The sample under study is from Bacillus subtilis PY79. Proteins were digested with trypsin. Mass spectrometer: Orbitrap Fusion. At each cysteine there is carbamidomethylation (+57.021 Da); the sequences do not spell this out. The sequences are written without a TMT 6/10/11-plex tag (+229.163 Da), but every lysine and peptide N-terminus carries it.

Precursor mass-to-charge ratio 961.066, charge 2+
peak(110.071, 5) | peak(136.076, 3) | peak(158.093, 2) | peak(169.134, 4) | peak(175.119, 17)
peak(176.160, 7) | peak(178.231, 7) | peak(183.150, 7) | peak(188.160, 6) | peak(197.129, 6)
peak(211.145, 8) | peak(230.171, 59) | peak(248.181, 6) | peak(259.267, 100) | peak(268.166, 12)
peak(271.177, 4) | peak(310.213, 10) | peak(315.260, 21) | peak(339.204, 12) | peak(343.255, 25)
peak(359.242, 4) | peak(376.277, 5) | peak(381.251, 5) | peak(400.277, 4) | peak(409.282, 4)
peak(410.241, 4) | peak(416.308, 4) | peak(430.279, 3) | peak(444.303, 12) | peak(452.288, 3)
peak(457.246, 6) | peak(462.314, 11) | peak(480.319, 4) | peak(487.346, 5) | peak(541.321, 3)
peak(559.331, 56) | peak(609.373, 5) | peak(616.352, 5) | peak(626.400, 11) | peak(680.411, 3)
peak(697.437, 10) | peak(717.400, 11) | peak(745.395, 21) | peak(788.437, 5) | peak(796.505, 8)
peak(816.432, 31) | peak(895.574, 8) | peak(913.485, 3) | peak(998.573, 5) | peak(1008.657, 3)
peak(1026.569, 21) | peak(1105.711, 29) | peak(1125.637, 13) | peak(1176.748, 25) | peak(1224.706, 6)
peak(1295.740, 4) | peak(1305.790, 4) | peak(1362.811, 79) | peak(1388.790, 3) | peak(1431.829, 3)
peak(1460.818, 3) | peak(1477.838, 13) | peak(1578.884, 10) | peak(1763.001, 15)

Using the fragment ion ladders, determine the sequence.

Neutral precursor mass: 1920.117 Da, from m/z 961.066 at charge 2+.

y series read C-terminus first; origin at water plus a proton (19.018):
y1 175.119: +156.101 = R
y3 359.242: +184.123 = a gap that could be A + L/I
y4 430.279: +71.037 = A
y6 626.400: +196.121 = a gap that could be P + V
y7 697.437: +71.037 = A
y8 796.505: +99.068 = V
y9 895.574: +99.069 = V
y10 1008.657: +113.083 = L/I
y11 1105.711: +97.054 = P
y12 1176.748: +71.037 = A
y13 1305.790: +129.042 = E
y14 1362.811: +57.021 = G
y15 1477.838: +115.027 = a gap consistent with D
y16 1578.884: +101.046 = T
End of the y ladder to MH+: 342.24 = L/I with the terminal +229.16

b ladder (N-terminus first), start = proton (1.007):
b1 343.255: +342.248 = L/I with the terminal +229.16
b2 444.303: +101.048 = T
b3 559.331: +115.028 = a gap consistent with D
b4 616.352: +57.021 = G
b5 745.395: +129.043 = E
b6 816.432: +71.037 = A
b7 913.485: +97.053 = P
b8 1026.569: +113.084 = L/I
b9 1125.637: +99.068 = V
b10 1224.706: +99.069 = V
b11 1295.740: +71.034 = A

Partial sequence: LT(115.028 Da)GEAPLVVA(196.121 Da)A(184.123 Da)R. Read L as L or I.

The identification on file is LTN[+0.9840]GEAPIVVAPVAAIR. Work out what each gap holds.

115.028: N[+0.9840], 115.027 by calculation
196.121: PV, 196.121 by calculation
184.123: AI, 184.121 by calculation
Total: 1920.125 Da calculated, 1920.117 Da from the precursor.

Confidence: high
Fragment annotation: 158.09 (y1-NH3) | 169.13 (int(PV-CO)) | 175.12 (y1) | 183.15 (int(PI-CO)) | 197.13 (int(PV)) | 211.15 (int(PI)) | 230.17 (whole tag) | 268.17 (int(VAP)) | 271.18 (y2-NH3) | 310.21 (int(PIV)) | 315.26 (a1) | 339.20 (int(APVA)) | 343.26 (b1) | 359.24 (y3) | 381.25 (int(APIV)) | 409.28 (int(PIVV)) | 416.31 (a2) | 430.28 (y4) | 444.30 (b2) | 452.29 (int(PVAAI)) | 480.32 (int(PIVVA)) | 541.32 (b3-H2O) | 559.33 (b3) | 609.37 (y6-NH3) | 616.35 (b4) | 626.40 (y6) | 680.41 (y7-NH3) | 697.44 (y7) | 717.40 (a5) | 745.40 (b5) | 788.44 (a6) | 796.51 (y8) | 816.43 (b6) | 895.57 (y9) | 913.49 (b7) | 998.57 (a8) | 1008.66 (y10) | 1026.57 (b8) | 1105.71 (y11) | 1125.64 (b9) | 1176.75 (y12) | 1224.71 (b10) | 1295.74 (b11) | 1305.79 (y13) | 1362.81 (y14) | 1460.82 (y15-NH3) | 1477.84 (y15) | 1578.88 (y16)